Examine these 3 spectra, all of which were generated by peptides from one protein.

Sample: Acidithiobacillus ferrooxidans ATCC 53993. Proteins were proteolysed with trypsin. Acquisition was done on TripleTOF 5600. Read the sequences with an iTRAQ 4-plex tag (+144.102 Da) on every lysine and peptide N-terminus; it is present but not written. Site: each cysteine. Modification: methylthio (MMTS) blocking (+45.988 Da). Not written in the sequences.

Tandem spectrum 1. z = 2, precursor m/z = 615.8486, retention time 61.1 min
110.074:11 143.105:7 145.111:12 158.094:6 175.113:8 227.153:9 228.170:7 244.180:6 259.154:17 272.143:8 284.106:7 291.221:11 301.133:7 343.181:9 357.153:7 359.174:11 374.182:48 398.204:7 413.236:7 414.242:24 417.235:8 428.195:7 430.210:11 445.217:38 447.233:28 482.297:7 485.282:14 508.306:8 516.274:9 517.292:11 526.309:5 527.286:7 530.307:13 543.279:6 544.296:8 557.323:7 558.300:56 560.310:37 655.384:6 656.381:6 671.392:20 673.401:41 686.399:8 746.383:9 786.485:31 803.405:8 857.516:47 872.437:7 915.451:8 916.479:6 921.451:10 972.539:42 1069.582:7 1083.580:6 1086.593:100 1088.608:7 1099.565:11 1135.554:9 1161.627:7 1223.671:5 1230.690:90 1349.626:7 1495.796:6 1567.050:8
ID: NDALIIASGGR
Est. probability: 99%
Other contenders: none in contention
Fragment annotation:
110.074 11 none
143.105 7 none
145.111 12 cleaved tag
158.094 6 y(1)-NH3
175.113 8 none
227.153 9 none
228.170 7 none
244.180 6 none
259.154 17 b(1)
272.143 8 y(6)-NH3^2
284.106 7 none
291.221 11 none
301.133 7 none
343.181 9 none
357.153 7 b(2)-NH3
359.174 11 y(4)-NH3
374.182 48 b(2)
398.204 7 none
413.236 7 none
414.242 24 none
417.235 8 none
428.195 7 b(3)-NH3
430.210 11 y(5)-NH3
445.217 38 b(3)
447.233 28 y(5)
482.297 7 none
485.282 14 none
508.306 8 none
516.274 9 none
517.292 11 none
526.309 5 none
527.286 7 none
530.307 13 a(4)
543.279 6 y(6)-NH3
544.296 8 none
557.323 7 none
558.300 56 b(4)
560.310 37 y(6)
655.384 6 y(7)-H2O
656.381 6 y(7)-NH3
671.392 20 b(5)
673.401 41 y(7)
686.399 8 none
746.383 9 none
786.485 31 y(8)
803.405 8 none
857.516 47 y(9)
872.437 7 none
915.451 8 none
916.479 6 none
921.451 10 none
972.539 42 y(10)
1069.582 7 none
1083.580 6 none
1086.593 100 none
1088.608 7 none
1099.565 11 none
1135.554 9 none
1161.627 7 none
1223.671 5 none
1230.690 90 prec
1349.626 7 none
1495.796 6 none
1567.050 8 none

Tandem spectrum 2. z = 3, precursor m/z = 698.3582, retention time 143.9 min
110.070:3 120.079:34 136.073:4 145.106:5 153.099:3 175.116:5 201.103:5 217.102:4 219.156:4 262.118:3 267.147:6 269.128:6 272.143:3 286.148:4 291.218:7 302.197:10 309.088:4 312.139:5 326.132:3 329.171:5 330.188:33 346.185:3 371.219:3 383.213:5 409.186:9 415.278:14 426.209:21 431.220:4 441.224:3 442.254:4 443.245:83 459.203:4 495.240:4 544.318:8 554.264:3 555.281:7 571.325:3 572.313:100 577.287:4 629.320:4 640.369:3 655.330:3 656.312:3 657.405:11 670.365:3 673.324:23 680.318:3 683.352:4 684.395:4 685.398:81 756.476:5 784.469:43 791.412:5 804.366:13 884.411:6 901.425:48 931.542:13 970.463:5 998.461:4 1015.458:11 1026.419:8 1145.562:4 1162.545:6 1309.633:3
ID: GQIELVFFNPMTEPGNR
Est. probability: 99%
Other contenders: none in contention
Fragment annotation:
110.070 3 none
120.079 34 F immonium
136.073 4 none
145.106 5 none
153.099 3 none
175.116 5 y(1)
201.103 5 none
217.102 4 none
219.156 4 none
262.118 3 int. FN
267.147 6 none
269.128 6 none
272.143 3 none
286.148 4 none
291.218 7 none
302.197 10 a(2)
309.088 4 none
312.139 5 none
326.132 3 none
329.171 5 none
330.188 33 b(2)
346.185 3 y(3)
371.219 3 none
383.213 5 none
409.186 9 int. FFN
415.278 14 a(3)
426.209 21 y(4)-NH3
431.220 4 none
441.224 3 none
442.254 4 none
443.245 83 y(4)
459.203 4 none
495.240 4 none
544.318 8 a(4)
554.264 3 y(5)-H2O
555.281 7 b(4)-NH3
571.325 3 none
572.313 100 b(4)
577.287 4 none
629.320 4 none
640.369 3 none
655.330 3 none
656.312 3 y(6)-NH3
657.405 11 a(5)
670.365 3 none
673.324 23 y(6)
680.318 3 none
683.352 4 none
684.395 4 none
685.398 81 b(5)
756.476 5 a(6)
784.469 43 b(6)
791.412 5 none
804.366 13 y(7)
884.411 6 none
901.425 48 y(8)
931.542 13 b(7)
970.463 5 none
998.461 4 none
1015.458 11 y(9)
1026.419 8 none
1145.562 4 none
1162.545 6 y(10)
1309.633 3 none

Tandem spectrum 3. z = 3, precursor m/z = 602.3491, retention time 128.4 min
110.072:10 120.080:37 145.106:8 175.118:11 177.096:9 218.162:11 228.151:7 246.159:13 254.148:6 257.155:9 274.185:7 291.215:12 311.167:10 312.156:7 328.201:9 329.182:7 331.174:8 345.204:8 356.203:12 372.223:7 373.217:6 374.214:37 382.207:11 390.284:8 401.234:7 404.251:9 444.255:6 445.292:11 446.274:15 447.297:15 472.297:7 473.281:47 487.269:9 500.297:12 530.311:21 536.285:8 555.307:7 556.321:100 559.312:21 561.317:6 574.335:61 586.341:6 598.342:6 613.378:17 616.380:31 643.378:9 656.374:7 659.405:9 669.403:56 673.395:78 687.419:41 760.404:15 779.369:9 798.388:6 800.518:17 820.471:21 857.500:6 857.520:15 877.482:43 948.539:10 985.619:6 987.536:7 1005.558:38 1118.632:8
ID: TQVTIIGAGFGGLTAVR
Est. probability: 99%
Other contenders: none in contention
Fragment annotation:
110.072 10 none
120.080 37 F immonium
145.106 8 none
175.118 11 y(1)
177.096 9 none
218.162 11 a(1)
228.151 7 none
246.159 13 b(1)
254.148 6 none
257.155 9 none
274.185 7 y(2)
291.215 12 none
311.167 10 none
312.156 7 none
328.201 9 y(3)-NH3
329.182 7 int. QVT
331.174 8 none
345.204 8 none
356.203 12 b(2)-H2O
372.223 7 none
373.217 6 none
374.214 37 b(2)
382.207 11 none
390.284 8 none
401.234 7 none
404.251 9 none
444.255 6 none
445.292 11 a(3)
446.274 15 y(4)
447.297 15 none
472.297 7 none
473.281 47 b(3)
487.269 9 none
500.297 12 none
530.311 21 none
536.285 8 none
555.307 7 none
556.321 100 b(4)-H2O
559.312 21 none
561.317 6 none
574.335 61 b(4)
586.341 6 none
598.342 6 none
613.378 17 none
616.380 31 y(6)
643.378 9 none
656.374 7 y(7)-NH3
659.405 9 none
669.403 56 b(5)-H2O
673.395 78 y(7)
687.419 41 b(5)
760.404 15 none
779.369 9 none
798.388 6 none
800.518 17 none
820.471 21 y(8)
857.500 6 none
857.520 15 b(7)
877.482 43 y(9)
948.539 10 y(10)
985.619 6 none
987.536 7 y(11)-H2O
1005.558 38 y(11)
1118.632 8 y(12)

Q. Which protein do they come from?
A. NAD(P)/FAD-dependent oxidoreductase (DN052_06865, A0A2W1KJS3).

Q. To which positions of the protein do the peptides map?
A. TQVTIIGAGFGGLTAVR (2-18), NDALIIASGGR (96-106), GQIELVFFNPMTEPGNR (179-195).

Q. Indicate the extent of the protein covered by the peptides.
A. Coverage 12% (45/375 residues).